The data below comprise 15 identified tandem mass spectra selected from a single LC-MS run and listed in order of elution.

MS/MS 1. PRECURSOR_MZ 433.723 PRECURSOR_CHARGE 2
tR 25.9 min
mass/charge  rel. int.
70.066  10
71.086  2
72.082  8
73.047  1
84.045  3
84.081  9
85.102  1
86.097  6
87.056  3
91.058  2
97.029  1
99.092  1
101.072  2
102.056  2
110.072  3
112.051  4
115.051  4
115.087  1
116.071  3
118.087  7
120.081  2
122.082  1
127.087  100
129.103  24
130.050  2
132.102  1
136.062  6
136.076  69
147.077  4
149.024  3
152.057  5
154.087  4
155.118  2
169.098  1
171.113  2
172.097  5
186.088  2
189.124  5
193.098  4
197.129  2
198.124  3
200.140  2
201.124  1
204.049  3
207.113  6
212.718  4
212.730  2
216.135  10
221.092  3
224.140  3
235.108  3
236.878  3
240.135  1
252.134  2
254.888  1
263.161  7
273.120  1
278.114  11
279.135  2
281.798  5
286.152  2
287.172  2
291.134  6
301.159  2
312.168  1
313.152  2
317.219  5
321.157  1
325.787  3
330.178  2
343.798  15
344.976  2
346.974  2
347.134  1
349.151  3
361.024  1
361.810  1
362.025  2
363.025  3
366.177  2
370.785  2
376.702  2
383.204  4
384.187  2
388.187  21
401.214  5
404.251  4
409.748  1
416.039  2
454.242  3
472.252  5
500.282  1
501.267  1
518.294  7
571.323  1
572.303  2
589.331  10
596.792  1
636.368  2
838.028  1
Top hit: GGYANSKAV [99%]
Modifications: none
Bonds covered: 7 of 8
Fragment ions: imm Y (136.076), b3 (278.114), y6 (589.331), imm K-NH3 (84.081), imm V (72.082), y5 (518.294), y1 (118.087), internal-ANSK (401.214), y3 (317.219), y2 (189.124), b2 (115.051), y4 (404.251), a2 (87.056), b4 (349.151), y7++ (376.702), b8-H2O++ (366.177), internal-NSK (330.178), y2-H2O (171.113), y6-NH3 (572.303), internal-SKA (287.172), y6-H2O (571.323), internal-ANS (273.120), a4 (321.157), y5-NH3 (501.267), internal-NSK-H2O (312.168), y5-H2O (500.282)

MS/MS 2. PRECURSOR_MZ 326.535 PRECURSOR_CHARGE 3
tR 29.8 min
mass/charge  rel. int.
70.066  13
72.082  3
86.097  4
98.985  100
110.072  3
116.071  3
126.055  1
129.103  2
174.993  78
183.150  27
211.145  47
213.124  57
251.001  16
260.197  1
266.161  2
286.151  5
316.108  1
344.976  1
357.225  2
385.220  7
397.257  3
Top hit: VERPVKHL [85%]
Modifications: none
Bonds covered: 2 of 7
Fragment ions: imm P (70.066), b3 (385.220), imm L/I (86.097), imm V (72.082), imm H (110.072), y3 (397.257), a3 (357.225)

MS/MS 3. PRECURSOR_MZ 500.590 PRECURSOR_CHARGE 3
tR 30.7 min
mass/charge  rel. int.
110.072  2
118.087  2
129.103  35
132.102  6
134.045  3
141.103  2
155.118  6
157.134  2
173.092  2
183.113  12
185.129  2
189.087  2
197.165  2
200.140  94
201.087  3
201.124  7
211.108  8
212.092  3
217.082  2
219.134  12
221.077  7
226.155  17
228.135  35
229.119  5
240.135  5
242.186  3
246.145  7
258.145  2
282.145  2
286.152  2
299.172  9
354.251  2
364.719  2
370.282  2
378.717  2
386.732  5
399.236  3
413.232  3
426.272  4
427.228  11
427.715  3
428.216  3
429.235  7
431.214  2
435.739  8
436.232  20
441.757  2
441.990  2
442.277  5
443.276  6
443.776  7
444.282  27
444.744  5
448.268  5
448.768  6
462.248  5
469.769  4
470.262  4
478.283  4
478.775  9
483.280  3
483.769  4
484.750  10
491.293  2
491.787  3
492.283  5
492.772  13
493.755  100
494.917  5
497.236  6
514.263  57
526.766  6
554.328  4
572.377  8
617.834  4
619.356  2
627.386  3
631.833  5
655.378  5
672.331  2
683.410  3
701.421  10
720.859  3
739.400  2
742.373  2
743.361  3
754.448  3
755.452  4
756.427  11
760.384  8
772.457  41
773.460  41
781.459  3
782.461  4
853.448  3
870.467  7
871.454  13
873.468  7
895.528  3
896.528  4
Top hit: REIDERNRPLSD [99%]
Modifications: none
Bonds covered: 8 of 11
Fragment ions: y8++ (493.755), b4 (514.263), y8-H2O++ (484.750), y7++ (429.235), y2 (221.077), b4-NH3 (497.236), b8-NH3++ (526.766), b10-NH3++ (631.833), precursor-NH3+++ (494.917), y1 (134.045), b3 (399.236), y11++ (672.331), b2 (286.152), y4 (431.214)
Further peaks fit a co-eluting peptide: NLAEKPKTV (2+), giving y1 (118.087), y2 (219.134), b2 (228.135), b3 (299.172), b4 (428.216), y4 (444.282), y5 (572.377), y6 (701.421), y7 (772.457), b7 (781.459)

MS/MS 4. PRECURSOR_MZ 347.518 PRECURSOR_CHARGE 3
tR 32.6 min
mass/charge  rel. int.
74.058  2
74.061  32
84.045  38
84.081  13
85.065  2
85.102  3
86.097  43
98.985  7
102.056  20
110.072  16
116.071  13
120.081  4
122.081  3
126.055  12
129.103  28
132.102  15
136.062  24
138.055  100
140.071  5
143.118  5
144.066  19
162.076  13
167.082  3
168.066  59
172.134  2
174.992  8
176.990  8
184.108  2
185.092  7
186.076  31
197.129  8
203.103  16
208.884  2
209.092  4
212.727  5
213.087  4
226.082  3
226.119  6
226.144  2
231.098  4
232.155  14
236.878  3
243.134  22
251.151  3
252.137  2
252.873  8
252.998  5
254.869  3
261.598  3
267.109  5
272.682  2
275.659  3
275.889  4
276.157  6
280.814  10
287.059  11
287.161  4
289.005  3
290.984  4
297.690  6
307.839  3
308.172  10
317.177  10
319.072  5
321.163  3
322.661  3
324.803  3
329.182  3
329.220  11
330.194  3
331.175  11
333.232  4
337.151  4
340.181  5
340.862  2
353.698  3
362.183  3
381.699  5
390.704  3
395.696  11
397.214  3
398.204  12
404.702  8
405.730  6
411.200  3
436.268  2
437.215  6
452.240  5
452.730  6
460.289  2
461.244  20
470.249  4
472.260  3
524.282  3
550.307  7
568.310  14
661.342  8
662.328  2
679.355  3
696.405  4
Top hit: TENKGIHEL [99%]
Modifications: none
Bonds covered: 7 of 8
Fragment ions: imm L/I (86.097), imm E-H2O (84.045), a1 (74.061), y2-H2O (243.134), y8-H2O++ (461.244), imm E (102.056), a2 (203.103), imm H (110.072), y1 (132.102), y5 (568.310), imm K-NH3 (84.081), y3 (398.204), internal-GIH (308.172), internal-GIHE (437.215), y7++ (405.730), b7-H2O++ (381.699), b2 (231.098), y8++ (470.249), y6 (696.405), b2-H2O (213.087), b7++ (390.704), y7-NH3++ (397.214), internal-KGIH (436.268)

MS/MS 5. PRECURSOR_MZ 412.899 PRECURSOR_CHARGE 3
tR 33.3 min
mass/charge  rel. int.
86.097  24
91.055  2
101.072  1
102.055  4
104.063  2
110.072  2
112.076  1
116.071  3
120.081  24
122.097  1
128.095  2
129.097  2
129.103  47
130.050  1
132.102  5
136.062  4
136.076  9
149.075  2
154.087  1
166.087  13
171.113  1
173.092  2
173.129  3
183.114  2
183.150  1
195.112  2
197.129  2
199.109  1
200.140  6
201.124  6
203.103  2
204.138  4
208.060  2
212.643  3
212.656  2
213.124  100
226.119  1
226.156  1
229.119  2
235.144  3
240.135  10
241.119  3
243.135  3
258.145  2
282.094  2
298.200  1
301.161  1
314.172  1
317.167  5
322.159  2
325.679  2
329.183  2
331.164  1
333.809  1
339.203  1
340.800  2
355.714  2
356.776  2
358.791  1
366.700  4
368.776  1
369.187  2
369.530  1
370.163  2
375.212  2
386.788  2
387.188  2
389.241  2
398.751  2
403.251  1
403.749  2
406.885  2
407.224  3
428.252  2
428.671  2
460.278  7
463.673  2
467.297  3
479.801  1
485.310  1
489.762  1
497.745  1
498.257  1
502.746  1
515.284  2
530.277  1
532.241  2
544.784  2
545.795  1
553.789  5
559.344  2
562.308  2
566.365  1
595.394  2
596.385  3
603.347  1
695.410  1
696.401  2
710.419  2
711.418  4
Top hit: KEEKYVAKEL [99%]
Modifications: none
Bonds covered: 7 of 9
Fragment ions: imm L/I (86.097), b2-H2O (240.135), imm Y (136.076), y4 (460.278), y1 (132.102), imm E (102.055), y2-H2O (243.135), precursor-NH3+++ (407.224), b2-NH3 (241.119), y3 (389.241), b4 (515.284), b3-NH3 (370.163), y5 (559.344), b9-NH3++ (544.784), b2 (258.145), b3 (387.188), y9-H2O++ (545.795), b4-NH3 (498.257), b5-NH3++ (331.164)

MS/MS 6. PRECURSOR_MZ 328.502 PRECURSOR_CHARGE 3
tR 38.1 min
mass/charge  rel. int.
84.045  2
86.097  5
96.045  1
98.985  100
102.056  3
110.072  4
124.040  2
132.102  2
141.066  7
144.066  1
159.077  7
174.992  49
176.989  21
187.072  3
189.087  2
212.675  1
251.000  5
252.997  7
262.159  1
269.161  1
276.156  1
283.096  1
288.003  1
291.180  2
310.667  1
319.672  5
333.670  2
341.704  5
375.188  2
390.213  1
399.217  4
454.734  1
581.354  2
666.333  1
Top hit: GEDTGRVHL [90%]
Modifications: none
Bonds covered: 5 of 8
Fragment ions: a2 (159.077), y6++ (341.704), imm L/I (86.097), imm H (110.072), y7++ (399.217), b2 (187.072), imm E (102.056), imm E-H2O (84.045), y1 (132.102), y5 (581.354), y5++ (291.180), y8-H2O++ (454.734), y2 (269.161), y7-H2O++ (390.213)

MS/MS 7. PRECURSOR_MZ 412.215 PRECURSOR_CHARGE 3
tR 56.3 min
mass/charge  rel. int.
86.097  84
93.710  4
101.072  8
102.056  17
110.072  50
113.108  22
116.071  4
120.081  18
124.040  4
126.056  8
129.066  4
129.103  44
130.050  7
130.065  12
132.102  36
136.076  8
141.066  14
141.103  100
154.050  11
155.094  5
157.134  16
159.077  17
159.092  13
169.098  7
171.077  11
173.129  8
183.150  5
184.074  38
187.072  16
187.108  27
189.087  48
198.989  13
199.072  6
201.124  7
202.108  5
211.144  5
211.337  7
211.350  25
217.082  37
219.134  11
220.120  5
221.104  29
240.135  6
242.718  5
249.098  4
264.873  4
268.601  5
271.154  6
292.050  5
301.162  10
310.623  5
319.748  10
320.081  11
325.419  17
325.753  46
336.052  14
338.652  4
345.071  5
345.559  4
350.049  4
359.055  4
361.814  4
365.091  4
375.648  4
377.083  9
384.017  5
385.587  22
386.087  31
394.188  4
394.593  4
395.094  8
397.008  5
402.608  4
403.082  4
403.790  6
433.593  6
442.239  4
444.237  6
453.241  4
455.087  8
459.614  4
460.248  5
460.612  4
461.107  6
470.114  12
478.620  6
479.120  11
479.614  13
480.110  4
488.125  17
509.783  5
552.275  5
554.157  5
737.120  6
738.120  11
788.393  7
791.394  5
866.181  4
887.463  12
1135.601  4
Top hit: SEVKEKWESL [99%]
Modifications: none
Bonds covered: 6 of 9
Fragment ions: imm L/I (86.097), a2 (189.087), b2 (217.082), y1 (132.102), imm E (102.056), imm W (159.092), b7 (887.463), y2 (219.134), y2-H2O (201.124), b2-H2O (199.072), y8++ (509.783), y7++ (460.248), y6 (791.394), b9++ (552.275)

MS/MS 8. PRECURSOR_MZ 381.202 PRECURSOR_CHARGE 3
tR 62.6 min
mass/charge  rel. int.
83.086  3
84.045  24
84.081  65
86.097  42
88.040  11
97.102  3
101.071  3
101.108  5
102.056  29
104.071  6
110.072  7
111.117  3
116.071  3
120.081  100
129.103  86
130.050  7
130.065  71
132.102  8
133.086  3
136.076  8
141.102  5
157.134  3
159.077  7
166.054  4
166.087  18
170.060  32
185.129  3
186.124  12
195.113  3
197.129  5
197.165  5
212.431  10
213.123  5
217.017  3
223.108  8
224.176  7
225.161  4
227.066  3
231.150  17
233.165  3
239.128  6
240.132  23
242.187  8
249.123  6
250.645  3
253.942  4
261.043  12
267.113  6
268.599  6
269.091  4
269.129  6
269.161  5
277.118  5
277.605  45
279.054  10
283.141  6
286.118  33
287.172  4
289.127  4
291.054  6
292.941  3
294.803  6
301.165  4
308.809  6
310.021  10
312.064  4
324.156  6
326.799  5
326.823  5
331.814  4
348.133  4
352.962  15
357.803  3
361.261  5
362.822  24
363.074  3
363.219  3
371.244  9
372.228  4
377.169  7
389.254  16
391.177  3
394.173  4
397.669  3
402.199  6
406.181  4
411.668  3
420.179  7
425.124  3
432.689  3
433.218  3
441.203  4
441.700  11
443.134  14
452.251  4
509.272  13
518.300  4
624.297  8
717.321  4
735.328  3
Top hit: KLFEDGKTGF [99%]
Modifications: none
Bonds covered: 8 of 9
Fragment ions: imm F (120.081), imm K-NH3 (84.081), imm L/I (86.097), imm E (102.056), imm E-H2O (84.045), y1 (166.087), b3 (389.254), y5 (509.272), b3-H2O++ (186.124), y8-H2O++ (441.700), imm D (88.040), b3-H2O (371.244), b2 (242.187), y2 (223.108), y6 (624.297), b2-H2O (224.176), internal-DGKT (402.199), y3 (324.156), a1 (101.108), a3 (361.261), internal-GKT-H2O (269.161), b4 (518.300), b2-NH3 (225.161), y4 (452.251), internal-GKT (287.172), b3-NH3 (372.228), y7-H2O (735.328), b4-H2O++ (250.645)

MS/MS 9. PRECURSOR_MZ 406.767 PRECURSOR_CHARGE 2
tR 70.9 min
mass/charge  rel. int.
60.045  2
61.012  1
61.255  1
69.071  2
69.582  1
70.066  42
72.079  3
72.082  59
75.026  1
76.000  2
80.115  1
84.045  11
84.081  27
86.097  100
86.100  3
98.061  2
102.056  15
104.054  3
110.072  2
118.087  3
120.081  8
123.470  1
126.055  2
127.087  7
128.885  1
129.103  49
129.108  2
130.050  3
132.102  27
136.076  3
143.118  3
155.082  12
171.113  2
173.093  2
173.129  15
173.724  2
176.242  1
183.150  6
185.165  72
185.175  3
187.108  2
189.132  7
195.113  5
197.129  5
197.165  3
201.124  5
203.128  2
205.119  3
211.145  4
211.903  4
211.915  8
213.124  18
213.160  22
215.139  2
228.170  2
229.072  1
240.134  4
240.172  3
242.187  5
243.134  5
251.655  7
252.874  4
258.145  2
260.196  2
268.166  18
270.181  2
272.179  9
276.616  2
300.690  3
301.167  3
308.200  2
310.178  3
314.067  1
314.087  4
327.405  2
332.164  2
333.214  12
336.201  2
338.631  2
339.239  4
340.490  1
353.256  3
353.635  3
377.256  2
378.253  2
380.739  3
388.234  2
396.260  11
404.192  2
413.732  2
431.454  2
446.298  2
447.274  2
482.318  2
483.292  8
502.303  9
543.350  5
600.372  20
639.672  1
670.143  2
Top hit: VLGPLKSV [99%]
Modifications: none
Bonds covered: 6 of 7
Fragment ions: imm L/I (86.097), a2 (185.165), imm V (72.082), imm P (70.066), imm K-NH3 (84.081), b2 (213.160), y6 (600.372), internal-LGP (268.166), internal-GP (155.082), y3 (333.214), internal-GPLK (396.260), y5++ (272.179), internal-GP-CO (127.087), internal-PL-CO (183.150), y5 (543.350), a3 (242.187), internal-PLK (339.239), internal-PL (211.145), y2 (205.119), y6++ (300.690), internal-LG-CO (143.118), y1 (118.087), internal-LG (171.113), imm S (60.045), y2-H2O (187.108), y4 (446.298), b3 (270.181), y4-NH3++ (215.139)

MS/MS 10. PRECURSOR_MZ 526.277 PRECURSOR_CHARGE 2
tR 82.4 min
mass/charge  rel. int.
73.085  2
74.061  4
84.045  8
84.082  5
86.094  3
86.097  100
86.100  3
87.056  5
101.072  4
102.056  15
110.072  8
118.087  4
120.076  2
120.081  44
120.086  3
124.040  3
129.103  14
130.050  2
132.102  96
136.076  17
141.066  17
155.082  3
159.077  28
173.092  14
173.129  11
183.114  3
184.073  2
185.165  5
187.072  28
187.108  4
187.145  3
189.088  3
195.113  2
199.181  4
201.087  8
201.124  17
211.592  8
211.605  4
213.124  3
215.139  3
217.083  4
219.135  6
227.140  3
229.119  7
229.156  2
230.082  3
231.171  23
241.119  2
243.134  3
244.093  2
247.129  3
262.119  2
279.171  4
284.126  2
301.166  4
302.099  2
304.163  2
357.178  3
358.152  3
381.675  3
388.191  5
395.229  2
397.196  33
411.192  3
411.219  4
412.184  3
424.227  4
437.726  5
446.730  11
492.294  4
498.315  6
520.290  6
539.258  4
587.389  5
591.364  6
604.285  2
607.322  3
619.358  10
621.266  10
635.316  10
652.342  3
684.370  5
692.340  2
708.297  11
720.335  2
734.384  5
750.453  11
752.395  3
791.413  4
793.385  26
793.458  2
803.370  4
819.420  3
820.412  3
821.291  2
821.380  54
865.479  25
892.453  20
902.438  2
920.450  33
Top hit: GEDYRSLVI [99%]
Modifications: none
Bonds covered: 7 of 8
Fragment ions: imm L/I (86.097), y1 (132.102), b7 (821.380), b8 (920.450), b2 (187.072), a2 (159.077), a7 (793.385), y7 (865.479), y2 (231.171), a8 (892.453), imm Y (136.076), internal-SL (201.124), imm E (102.056), internal-SL-CO (173.129), b6 (708.297), y6 (750.453), b5 (621.266), imm E-H2O (84.045), internal-YRSL (520.290), y5 (587.389), b7-H2O (803.370), internal-SL-H2O (183.114), b7++ (411.192), b3 (302.099), b8-H2O (902.438)

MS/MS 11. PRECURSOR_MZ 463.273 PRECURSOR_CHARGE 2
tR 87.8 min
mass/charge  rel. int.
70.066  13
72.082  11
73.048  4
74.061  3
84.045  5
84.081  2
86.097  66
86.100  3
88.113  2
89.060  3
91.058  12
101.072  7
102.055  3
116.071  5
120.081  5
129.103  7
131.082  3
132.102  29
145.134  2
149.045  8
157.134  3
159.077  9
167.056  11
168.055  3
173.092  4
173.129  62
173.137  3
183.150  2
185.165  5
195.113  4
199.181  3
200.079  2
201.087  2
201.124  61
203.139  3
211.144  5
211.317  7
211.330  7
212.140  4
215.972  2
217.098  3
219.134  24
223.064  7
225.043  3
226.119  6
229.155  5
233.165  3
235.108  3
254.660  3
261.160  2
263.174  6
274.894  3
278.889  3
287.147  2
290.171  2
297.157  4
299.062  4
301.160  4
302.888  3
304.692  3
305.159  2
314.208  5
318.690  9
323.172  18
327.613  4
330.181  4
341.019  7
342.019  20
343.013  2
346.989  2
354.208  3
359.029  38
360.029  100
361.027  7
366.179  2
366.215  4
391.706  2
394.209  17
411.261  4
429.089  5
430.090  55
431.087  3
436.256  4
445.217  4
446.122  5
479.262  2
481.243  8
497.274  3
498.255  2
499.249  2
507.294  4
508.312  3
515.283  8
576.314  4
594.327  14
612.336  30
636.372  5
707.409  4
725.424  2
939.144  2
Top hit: TVIPPQASL [99%]
Modifications: none
Bonds covered: 7 of 8
Fragment ions: imm L/I (86.097), a2 (173.129), b2 (201.124), y6 (612.336), y1 (132.102), y2 (219.134), internal-PPQ (323.172), internal-PPQA (394.209), y6-H2O (594.327), imm P (70.066), imm V (72.082), internal-PPQAS (481.243), y5 (515.283), imm Q (101.072), b3 (314.208), b6 (636.372), imm Q-NH3 (84.045), b4 (411.261), b7 (707.409), internal-IPPQ (436.256), internal-PQA (297.157), y5-H2O (497.274), b5 (508.312), a1 (74.061), y3 (290.171), y7 (725.424), y5-NH3 (498.255)

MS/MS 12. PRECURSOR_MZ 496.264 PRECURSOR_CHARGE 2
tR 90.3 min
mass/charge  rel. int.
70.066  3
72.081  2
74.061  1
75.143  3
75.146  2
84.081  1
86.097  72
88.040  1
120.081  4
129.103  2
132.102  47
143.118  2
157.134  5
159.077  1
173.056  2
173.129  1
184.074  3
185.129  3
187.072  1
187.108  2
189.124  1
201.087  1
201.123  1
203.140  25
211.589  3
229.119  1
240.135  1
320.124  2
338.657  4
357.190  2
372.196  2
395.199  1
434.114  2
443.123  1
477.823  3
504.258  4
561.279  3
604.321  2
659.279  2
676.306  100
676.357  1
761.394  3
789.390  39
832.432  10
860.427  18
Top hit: REAFGDLAL [99%]
Modifications: none
Bonds covered: 6 of 8
Fragment ions: b6 (676.306), imm L/I (86.097), y1 (132.102), b7 (789.390), y2 (203.140), b8 (860.427), a8 (832.432), b4 (504.258), imm F (120.081), b6++ (338.657), y2-H2O (185.129), b5 (561.279), a7 (761.394), b6-NH3 (659.279), b3 (357.190), internal-GD (173.056), internal-FGD (320.124), imm D (88.040), internal-DL-CO (201.123), b7++ (395.199), internal-EA (201.087), internal-DL (229.119)

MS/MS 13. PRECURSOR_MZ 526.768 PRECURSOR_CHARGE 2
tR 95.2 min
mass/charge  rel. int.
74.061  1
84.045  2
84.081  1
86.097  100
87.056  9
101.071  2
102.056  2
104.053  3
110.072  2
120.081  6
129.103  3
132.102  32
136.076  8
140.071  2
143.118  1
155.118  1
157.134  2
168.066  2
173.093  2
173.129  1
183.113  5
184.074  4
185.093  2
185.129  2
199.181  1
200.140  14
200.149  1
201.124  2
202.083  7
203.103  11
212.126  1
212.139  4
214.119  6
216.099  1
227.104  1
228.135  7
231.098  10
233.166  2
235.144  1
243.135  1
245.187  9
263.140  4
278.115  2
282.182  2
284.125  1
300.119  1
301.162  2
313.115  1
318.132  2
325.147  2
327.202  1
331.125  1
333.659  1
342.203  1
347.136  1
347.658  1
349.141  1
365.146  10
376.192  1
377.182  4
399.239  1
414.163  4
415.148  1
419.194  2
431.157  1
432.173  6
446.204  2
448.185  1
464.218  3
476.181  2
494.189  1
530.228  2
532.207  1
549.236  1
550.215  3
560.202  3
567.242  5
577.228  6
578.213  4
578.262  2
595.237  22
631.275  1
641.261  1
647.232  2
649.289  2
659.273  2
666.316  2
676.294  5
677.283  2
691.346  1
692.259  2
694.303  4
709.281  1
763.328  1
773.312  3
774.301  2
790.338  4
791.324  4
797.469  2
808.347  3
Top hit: TESNYVNIL [99%]
Modifications: none
Bonds covered: 7 of 8
Fragment ions: imm L/I (86.097), y1 (132.102), b5 (595.237), internal-NI-CO (200.140), a2 (203.103), b2 (231.098), internal-SNY (365.146), y2 (245.187), imm N (87.056), imm Y (136.076), internal-NI (228.135), internal-SN (202.083), b5-H2O (577.228), internal-VN (214.119), b4 (432.173), a5 (567.242), b6-H2O (676.294), b4-H2O (414.163), b6 (694.303), internal-NYV (377.182), internal-YV (263.140), b7-NH3 (791.324), b5-NH3 (578.213), b7-H2O (790.338), b7 (808.347), internal-SNYV (464.218), b3 (318.132), internal-NY (278.115), b6-NH3 (677.283), imm E (102.056), imm E-H2O (84.045), internal-ESNY (494.189), b3-H2O (300.119), internal-VNI (327.202), internal-ESN-H2O (313.115), y3-NH3 (342.203), a1 (74.061), internal-SNY-H2O (347.136), internal-ESN (331.125), internal-YV-CO (235.144), b4-NH3 (415.148)

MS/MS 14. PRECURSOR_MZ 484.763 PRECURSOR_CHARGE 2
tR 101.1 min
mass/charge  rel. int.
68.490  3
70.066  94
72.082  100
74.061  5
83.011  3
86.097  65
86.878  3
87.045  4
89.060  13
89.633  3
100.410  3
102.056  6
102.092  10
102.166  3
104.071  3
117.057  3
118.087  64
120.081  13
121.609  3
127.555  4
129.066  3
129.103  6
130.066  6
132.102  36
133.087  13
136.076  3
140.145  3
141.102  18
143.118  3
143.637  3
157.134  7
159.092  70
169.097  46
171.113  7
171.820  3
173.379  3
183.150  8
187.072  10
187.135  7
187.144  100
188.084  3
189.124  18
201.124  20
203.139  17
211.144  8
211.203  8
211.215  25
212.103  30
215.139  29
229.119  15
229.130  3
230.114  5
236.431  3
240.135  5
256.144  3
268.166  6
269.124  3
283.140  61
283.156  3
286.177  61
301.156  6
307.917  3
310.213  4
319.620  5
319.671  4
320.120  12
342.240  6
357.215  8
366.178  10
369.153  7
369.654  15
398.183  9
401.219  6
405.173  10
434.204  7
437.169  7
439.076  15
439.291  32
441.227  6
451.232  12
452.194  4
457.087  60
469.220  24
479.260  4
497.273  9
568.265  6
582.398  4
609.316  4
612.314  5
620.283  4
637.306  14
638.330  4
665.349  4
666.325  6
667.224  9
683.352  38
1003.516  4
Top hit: TIWPNAPAV [99%]
Modifications: none
Bonds covered: 6 of 8
Fragment ions: a2 (187.144), imm V (72.082), imm P (70.066), imm W (159.092), imm L/I (86.097), y1 (118.087), y3 (286.177), internal-PNA (283.140), internal-AP (169.097), b6 (683.352), internal-PN (212.103), b2 (215.139), internal-WPNA (469.220), internal-AP-CO (141.102), y2 (189.124), internal-PNAPA (451.232), internal-WPN (398.183), y4 (357.215), y2-H2O (171.113), b3 (401.219), y3-H2O (268.166), b6-NH3 (666.325), internal-APA (240.135), a1 (74.061), b5 (612.314)

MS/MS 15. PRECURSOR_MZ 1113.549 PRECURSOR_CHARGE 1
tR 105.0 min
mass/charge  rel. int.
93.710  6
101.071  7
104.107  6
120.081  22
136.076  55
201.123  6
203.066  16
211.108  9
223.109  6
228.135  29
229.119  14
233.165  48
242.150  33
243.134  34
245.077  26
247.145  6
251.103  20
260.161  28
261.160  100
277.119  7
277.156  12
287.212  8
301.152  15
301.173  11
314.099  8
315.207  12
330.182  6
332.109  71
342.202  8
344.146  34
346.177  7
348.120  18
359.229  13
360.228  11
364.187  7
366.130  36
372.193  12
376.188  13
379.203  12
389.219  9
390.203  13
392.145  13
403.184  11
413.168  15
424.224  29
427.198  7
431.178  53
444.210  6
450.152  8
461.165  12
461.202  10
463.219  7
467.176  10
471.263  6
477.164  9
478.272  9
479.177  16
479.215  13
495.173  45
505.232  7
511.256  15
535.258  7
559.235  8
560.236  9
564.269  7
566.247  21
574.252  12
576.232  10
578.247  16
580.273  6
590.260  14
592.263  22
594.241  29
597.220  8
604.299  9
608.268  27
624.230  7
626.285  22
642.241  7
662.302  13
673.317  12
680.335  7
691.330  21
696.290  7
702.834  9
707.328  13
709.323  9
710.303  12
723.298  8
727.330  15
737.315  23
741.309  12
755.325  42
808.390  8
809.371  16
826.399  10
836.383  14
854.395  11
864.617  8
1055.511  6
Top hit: FLYSDEVQI [99%]
Modifications: none
Bonds covered: 6 of 8
Fragment ions: b2 (261.160), internal-SDE (332.109), imm Y (136.076), internal-SDEV (431.178), a2 (233.165), internal-YSDE (495.173), b6 (755.325), internal-YSD (366.130), internal-DEV (344.146), y2-H2O (242.150), b3 (424.224), y2 (260.161), b5-H2O (608.268), b6-H2O (737.315), b5 (626.285), imm F (120.081), internal-YSD-H2O (348.120), b4 (511.256), a6 (727.330), b7-H2O (836.383), y3 (359.229), internal-LYSD (479.215), b7 (854.395), a7 (826.399), internal-SDE-H2O (314.099), imm Q (101.071), internal-LYS (364.187), internal-LYS-H2O (346.177)

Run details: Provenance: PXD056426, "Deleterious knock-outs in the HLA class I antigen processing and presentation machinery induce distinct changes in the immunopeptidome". The sample was sourced from Homo sapiens. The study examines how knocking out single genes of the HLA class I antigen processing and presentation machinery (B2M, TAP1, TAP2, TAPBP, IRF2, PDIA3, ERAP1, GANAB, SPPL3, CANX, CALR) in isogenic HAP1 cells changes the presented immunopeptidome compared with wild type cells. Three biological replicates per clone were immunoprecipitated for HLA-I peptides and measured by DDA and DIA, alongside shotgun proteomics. Conditions of this sample: strain: HAP1; material: cultured cells; extract: HLA class I immunopeptides (W6/32 immunoprecipitation). The peptides under study were measured in the absence of a protease digestion step. Note that the data were acquired on Q Exactive HF with HCD fragmentation.